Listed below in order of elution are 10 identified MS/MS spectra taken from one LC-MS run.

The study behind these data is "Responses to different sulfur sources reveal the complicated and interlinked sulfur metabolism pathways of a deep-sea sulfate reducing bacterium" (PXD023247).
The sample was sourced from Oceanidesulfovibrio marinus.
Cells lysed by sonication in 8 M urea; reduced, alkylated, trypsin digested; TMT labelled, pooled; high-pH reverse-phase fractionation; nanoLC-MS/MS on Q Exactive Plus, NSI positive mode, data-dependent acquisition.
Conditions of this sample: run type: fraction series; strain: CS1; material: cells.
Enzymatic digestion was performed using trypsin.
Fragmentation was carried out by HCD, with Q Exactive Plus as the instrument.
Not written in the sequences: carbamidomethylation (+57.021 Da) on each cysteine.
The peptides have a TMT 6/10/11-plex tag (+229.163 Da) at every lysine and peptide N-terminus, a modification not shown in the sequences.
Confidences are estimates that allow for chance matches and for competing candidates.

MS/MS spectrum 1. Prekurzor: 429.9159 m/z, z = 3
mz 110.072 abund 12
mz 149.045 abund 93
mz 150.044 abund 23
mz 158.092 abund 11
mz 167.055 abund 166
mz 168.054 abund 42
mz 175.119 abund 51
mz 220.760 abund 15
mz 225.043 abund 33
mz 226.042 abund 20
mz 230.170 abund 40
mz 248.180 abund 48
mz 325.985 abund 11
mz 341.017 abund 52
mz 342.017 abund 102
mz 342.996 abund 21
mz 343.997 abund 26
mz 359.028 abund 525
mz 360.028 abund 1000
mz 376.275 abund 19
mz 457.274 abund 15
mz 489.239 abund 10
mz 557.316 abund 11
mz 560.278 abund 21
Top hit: RQTLANAER
Conf.: strong
Runners-up: -
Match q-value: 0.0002
Assigned peaks:
y(1)-NH3 158.09
y(1) 175.12
intact tag 230.17
b(6)++ 457.27
y(4) 489.24
b(8)++ 557.32
y(5) 560.28

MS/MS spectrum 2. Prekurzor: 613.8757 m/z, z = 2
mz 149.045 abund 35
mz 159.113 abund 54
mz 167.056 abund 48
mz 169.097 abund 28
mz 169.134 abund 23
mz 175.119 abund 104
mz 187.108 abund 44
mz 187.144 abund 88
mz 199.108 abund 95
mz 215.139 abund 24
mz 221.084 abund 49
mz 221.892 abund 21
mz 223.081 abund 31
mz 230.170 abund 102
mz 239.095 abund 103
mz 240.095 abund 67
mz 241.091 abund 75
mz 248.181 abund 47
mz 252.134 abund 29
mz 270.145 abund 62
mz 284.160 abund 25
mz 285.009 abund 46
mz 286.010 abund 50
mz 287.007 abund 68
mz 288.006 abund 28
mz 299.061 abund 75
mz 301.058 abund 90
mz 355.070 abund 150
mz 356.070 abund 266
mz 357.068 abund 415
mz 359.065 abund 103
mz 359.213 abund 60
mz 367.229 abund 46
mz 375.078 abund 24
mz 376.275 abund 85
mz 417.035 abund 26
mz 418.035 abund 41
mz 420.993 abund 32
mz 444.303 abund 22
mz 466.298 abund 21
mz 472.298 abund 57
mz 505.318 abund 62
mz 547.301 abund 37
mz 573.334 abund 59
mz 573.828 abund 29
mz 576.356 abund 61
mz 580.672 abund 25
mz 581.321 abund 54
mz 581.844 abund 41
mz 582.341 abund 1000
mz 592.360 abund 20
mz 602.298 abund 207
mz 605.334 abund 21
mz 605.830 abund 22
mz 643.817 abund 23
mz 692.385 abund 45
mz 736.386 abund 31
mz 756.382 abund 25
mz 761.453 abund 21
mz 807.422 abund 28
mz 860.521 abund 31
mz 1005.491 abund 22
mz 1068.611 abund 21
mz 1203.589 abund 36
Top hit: HVVVTSVTR
Conf.: strong
Runners-up: -
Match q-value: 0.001
Assigned peaks:
y(1) 175.12
intact tag 230.17
b(1) 367.23
b(2) 466.30
y(7) 761.45
y(8) 860.52

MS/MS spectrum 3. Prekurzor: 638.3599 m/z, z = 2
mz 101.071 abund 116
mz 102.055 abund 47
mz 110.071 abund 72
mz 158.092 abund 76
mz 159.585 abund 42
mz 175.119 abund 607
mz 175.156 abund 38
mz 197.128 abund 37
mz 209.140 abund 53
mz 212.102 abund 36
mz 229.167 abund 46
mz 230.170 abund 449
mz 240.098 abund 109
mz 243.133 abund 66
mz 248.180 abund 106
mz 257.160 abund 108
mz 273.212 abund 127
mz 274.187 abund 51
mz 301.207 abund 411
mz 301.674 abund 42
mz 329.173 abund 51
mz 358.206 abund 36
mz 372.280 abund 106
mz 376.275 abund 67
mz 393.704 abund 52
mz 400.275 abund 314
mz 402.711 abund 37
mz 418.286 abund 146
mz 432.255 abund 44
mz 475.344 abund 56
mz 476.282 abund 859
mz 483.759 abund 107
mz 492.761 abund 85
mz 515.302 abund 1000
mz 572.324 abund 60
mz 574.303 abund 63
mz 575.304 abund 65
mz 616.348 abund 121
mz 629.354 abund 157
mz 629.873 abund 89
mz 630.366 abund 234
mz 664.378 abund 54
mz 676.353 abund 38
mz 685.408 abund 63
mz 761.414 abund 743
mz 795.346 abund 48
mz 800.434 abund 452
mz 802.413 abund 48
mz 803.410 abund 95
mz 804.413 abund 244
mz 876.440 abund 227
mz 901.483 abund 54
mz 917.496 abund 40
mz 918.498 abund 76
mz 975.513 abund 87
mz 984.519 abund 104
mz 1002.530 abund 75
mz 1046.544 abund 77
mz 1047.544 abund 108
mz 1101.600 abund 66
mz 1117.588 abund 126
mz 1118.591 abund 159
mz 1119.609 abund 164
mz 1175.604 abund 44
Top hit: AVDGIDTTVR
Conf.: very strong
Runners-up: -
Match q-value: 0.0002
Assigned peaks:
y(1)-NH3 158.09
y(1) 175.12
intact tag 230.17
y(2)-NH3 257.16
a(1) 273.21
y(2) 274.19
b(1) 301.21
y(3)-NH3 358.21
a(2) 372.28
b(2) 400.28
y(4) 476.28
b(3) 515.30
b(4) 572.32
p-H2O++ 629.35
b(5) 685.41
y(7) 761.41
b(6) 800.43
y(8) 876.44
b(7) 901.48
y(9) 975.51
b(8)-H2O 984.52
b(8) 1002.53
b(9) 1101.60

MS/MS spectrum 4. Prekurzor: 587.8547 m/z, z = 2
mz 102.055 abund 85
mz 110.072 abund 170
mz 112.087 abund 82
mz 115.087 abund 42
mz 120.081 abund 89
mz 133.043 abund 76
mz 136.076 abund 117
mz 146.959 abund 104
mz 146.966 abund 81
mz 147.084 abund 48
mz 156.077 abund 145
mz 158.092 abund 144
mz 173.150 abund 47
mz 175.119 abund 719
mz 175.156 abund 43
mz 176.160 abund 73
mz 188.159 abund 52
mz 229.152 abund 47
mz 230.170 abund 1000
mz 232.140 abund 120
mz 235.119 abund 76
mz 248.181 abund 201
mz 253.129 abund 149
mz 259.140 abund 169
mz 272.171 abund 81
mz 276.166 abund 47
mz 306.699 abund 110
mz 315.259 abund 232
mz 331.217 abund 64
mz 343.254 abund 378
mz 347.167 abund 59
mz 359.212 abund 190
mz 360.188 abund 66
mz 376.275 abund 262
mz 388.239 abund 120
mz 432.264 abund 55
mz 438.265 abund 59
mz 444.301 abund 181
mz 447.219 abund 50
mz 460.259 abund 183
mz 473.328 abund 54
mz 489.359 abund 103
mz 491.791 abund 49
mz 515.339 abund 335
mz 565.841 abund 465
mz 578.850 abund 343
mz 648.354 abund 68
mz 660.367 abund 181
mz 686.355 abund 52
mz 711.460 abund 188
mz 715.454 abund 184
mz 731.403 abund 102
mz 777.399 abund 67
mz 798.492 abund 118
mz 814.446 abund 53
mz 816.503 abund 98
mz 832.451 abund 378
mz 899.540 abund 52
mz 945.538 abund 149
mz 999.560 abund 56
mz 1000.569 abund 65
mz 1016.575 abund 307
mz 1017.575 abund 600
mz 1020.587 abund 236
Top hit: LTAPVSTTR
Conf.: very strong
Runners-up: -
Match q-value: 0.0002
Assigned peaks:
Imm-R-NH3 112.09
y(1)-NH3 158.09
y(1) 175.12
intact tag 230.17
y(2)-NH3 259.14
y(2) 276.17
a(1) 315.26
b(1) 343.25
y(3)-NH3 360.19
b(2) 444.30
y(4)-NH3 447.22
b(3) 515.34
p-H2O++ 578.85
y(6) 660.37
b(5) 711.46
y(7) 731.40
b(6) 798.49
y(8)-H2O 814.45
y(8) 832.45
b(7) 899.54

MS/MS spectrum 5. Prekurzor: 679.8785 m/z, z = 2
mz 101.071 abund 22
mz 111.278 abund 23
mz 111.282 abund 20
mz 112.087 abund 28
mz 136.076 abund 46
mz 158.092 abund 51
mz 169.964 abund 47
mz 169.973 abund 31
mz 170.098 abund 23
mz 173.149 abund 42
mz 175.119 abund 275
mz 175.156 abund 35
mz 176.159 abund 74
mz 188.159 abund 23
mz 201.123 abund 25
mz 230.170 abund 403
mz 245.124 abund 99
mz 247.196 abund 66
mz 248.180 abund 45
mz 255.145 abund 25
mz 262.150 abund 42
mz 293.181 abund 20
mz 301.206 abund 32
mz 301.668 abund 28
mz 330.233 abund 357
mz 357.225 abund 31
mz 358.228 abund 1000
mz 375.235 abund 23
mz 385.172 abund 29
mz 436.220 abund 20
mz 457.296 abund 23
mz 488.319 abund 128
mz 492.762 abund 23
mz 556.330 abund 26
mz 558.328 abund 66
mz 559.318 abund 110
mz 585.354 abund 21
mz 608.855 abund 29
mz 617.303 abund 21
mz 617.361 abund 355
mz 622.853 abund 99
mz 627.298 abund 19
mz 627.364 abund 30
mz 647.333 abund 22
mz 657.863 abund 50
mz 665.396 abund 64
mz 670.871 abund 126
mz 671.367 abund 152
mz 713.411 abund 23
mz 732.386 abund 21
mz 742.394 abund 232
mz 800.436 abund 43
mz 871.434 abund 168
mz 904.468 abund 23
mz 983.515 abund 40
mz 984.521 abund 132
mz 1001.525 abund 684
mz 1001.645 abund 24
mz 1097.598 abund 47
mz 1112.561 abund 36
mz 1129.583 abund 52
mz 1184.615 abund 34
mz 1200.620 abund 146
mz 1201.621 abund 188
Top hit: QPTADEIISR
Conf.: very strong
Runners-up: -
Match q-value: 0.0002
Assigned peaks:
Imm-Q 101.07
Imm-R-NH3 112.09
y(1)-NH3 158.09
y(1) 175.12
internal-IS 201.12
intact tag 230.17
y(2)-NH3 245.12
y(2) 262.15
a(1) 330.23
y(3)-H2O 357.23
b(1) 358.23
y(3) 375.24
internal-PTAD 385.17
y(4) 488.32
b(3) 556.33
y(5) 617.36
internal-PTADEI 627.30
b(4) 627.36
p-H2O++ 670.87
p-NH3++ 671.37
y(6) 732.39
b(5) 742.39
b(6) 871.43
y(8) 904.47
y(9)-H2O 983.52
b(7) 984.52
y(9) 1001.53
b(8) 1097.60

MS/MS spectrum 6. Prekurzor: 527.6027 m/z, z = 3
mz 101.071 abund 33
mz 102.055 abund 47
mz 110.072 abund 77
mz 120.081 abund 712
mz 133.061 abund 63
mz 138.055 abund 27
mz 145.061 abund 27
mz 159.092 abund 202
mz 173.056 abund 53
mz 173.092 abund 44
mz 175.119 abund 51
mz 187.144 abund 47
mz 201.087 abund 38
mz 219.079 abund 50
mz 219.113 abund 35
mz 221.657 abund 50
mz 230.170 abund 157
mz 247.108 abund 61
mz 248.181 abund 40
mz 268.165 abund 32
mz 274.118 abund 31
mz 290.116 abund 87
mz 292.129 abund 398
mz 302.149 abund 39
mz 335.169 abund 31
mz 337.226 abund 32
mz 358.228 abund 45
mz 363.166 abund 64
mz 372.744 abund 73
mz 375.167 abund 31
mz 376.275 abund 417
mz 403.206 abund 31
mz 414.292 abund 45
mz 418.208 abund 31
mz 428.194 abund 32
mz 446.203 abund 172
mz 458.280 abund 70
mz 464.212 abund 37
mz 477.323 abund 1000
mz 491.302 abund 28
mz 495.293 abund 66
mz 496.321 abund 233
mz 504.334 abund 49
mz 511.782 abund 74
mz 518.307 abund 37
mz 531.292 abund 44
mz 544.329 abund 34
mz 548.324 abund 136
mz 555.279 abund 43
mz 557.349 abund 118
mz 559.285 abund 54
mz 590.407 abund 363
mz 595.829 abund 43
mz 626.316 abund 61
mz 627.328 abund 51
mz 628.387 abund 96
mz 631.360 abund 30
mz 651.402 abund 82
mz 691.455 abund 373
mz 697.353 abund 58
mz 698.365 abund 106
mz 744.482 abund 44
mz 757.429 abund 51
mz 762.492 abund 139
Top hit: QPDGAWAAGHWR
Conf.: strong
Runners-up: -
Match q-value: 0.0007
Assigned peaks:
Imm-Q 101.07
Imm-H 110.07
Imm-W 159.09
y(1) 175.12
intact tag 230.17
b(1) 358.23
y(4) 555.28
y(5) 626.32
b(4) 627.33
y(6) 697.35
b(5) 698.37

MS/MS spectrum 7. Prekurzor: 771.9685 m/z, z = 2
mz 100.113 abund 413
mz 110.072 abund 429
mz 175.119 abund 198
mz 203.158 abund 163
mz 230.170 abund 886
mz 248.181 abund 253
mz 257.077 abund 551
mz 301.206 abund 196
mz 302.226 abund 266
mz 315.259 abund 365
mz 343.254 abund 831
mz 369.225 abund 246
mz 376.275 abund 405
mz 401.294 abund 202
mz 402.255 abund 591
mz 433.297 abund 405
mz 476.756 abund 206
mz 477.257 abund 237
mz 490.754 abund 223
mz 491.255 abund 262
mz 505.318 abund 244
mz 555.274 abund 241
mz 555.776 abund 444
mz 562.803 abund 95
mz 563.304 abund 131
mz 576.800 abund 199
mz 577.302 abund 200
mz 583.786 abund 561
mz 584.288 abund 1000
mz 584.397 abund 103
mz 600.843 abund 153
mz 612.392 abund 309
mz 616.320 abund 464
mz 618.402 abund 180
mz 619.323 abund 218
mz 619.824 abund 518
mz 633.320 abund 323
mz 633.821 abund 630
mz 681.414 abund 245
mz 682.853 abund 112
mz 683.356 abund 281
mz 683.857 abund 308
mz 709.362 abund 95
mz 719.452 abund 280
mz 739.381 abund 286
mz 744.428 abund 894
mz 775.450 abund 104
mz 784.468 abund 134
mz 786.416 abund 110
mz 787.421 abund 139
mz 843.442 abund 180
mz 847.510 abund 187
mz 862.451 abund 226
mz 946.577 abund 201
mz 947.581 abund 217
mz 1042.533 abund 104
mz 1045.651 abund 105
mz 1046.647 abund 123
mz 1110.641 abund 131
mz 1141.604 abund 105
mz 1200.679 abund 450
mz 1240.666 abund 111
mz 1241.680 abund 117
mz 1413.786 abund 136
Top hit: LPSGAIVQDGK
Conf.: strong
Runners-up: -
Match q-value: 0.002
Assigned peaks:
intact tag 230.17
a(1) 315.26
b(1) 343.25
y(1) 376.28
y(2) 433.30
y(10)++ 600.84
y(5) 775.45
b(9) 1110.64
y(10) 1200.68
Likely also present: IAEQDGHEGVVVQTLEK, charge 3, m/z 770.76; its peaks: y(2) 505.32, y(3) 618.40, y(4) 719.45, b(5) 786.42, b(6) 843.44, y(5) 847.51, y(6) 946.58, y(7) 1045.65

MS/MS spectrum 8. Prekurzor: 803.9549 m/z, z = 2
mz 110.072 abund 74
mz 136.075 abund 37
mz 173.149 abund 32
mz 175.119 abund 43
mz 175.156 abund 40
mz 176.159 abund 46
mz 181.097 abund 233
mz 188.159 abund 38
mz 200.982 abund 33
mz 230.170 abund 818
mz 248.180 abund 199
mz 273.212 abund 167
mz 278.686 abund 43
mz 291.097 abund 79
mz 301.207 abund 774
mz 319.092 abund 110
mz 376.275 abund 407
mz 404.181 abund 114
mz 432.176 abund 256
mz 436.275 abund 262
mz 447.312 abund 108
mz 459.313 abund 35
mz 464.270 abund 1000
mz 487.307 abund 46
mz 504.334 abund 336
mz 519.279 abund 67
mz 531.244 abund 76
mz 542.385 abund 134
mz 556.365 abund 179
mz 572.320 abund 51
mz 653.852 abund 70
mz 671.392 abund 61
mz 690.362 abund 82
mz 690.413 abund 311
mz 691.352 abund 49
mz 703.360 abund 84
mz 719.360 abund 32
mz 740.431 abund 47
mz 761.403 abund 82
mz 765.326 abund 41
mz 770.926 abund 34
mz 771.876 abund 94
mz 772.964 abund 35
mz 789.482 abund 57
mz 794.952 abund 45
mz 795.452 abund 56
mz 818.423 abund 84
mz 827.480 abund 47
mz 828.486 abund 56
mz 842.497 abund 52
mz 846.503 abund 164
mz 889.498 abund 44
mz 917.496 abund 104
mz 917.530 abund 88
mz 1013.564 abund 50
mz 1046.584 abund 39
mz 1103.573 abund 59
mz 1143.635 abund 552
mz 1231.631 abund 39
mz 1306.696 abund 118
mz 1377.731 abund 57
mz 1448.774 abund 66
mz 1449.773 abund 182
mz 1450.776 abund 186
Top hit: AYPEAGVWGAK
Conf.: very strong
Runners-up: -
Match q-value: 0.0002
Assigned peaks:
Imm-Y 136.08
intact tag 230.17
a(1) 273.21
b(1) 301.21
y(1) 376.28
a(2) 436.28
y(2) 447.31
b(2) 464.27
y(3)-NH3 487.31
y(3) 504.33
y(9)++ 572.32
y(10)++ 653.85
b(4) 690.36
y(4) 690.41
b(5) 761.40
y(5) 789.48
p-H2O++ 794.95
p-H2O++ isotope 795.45
b(6) 818.42
y(6) 846.50
a(7) 889.50
b(7) 917.50
y(8) 1046.58
b(8) 1103.57
y(9) 1143.64
b(10) 1231.63
y(10) 1306.70

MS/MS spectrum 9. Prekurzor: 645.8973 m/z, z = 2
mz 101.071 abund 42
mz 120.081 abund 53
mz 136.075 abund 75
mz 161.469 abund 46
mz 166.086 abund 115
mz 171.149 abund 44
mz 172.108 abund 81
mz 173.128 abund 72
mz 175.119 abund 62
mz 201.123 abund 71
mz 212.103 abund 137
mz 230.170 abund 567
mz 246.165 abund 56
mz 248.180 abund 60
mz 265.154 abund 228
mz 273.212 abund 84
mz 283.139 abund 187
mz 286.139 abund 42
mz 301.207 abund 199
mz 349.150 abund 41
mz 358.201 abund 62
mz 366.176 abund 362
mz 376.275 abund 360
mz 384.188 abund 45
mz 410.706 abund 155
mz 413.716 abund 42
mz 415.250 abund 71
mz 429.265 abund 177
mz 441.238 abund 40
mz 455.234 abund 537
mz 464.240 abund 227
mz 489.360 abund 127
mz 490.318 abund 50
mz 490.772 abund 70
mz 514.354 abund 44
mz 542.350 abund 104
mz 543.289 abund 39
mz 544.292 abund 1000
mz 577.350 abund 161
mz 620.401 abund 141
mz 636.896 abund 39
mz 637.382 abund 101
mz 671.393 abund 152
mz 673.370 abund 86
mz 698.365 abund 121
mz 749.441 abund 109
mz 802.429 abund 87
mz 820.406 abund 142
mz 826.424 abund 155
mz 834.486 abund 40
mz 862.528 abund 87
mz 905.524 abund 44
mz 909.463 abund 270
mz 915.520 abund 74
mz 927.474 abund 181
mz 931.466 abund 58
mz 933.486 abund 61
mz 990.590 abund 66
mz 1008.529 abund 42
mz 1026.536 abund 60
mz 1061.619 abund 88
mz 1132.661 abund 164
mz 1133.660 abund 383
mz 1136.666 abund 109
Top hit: AQLEMLK
Conf.: very strong
Runners-up: -
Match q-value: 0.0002
Assigned peaks:
Imm-Q 101.07
intact tag 230.17
a(1) 273.21
b(1) 301.21
y(1) 376.28
b(2) 429.27
y(2) 489.36
a(3) 514.35
b(3) 542.35
y(3) 620.40
p-H2O++ 636.90
p-NH3++ 637.38
b(4) 671.39
y(4) 749.44
b(5) 802.43
y(5) 862.53
b(6) 915.52
y(6) 990.59

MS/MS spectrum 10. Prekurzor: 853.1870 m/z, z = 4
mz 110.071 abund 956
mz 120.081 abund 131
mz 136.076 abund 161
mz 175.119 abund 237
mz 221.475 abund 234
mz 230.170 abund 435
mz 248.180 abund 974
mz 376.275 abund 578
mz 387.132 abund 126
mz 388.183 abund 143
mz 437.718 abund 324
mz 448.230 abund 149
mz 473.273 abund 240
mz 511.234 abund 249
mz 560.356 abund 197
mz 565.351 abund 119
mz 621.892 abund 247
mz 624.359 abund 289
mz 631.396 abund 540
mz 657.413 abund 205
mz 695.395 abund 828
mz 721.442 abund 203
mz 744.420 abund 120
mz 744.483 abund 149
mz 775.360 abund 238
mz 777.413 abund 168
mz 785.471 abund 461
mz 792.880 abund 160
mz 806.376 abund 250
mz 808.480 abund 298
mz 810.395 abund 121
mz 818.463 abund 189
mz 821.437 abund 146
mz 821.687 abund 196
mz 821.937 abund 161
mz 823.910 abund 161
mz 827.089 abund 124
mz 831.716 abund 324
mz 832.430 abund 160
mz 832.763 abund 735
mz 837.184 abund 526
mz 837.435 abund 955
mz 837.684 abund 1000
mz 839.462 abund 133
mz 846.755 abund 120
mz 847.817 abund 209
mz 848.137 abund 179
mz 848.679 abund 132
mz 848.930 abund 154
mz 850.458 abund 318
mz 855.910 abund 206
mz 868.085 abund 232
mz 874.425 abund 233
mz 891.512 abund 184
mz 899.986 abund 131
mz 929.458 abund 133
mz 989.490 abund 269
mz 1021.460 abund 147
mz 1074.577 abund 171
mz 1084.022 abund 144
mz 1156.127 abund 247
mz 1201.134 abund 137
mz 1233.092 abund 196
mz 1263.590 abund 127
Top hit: EAGCQVM[Oxidation]IEGPGHVPMNLVAEHIATM[Oxidation]K
Conf.: strong
Runners-up: -
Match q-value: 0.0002
Assigned peaks:
Imm-H 110.07
intact tag 230.17
y(1) 376.28
y(6)++ 473.27
y(3)-CH4SO 560.36
y(3) 624.36
y(4)-CH4SO 631.40
y(4) 695.40
y(5)-CH4SO 744.48
b(5) 775.36
b(13)++ 806.38
y(5) 808.48
y(13)-CH4SO++ 818.46
p-CH4SO++++ 837.18
p-CH4SO++++ isotope 837.44
p-CH4SO++++ 2nd isotope 837.68
p-H2O++++ 848.68
p-NH3++++ 848.93
y(13)++ 850.46
b(14)++ 855.91
b(22)+++ 868.09
b(6) 874.43
y(14)++ 899.99
b(24)+++ 929.46
b(7) 1021.46
y(7) 1074.58
b(21)++ 1233.09
b(9) 1263.59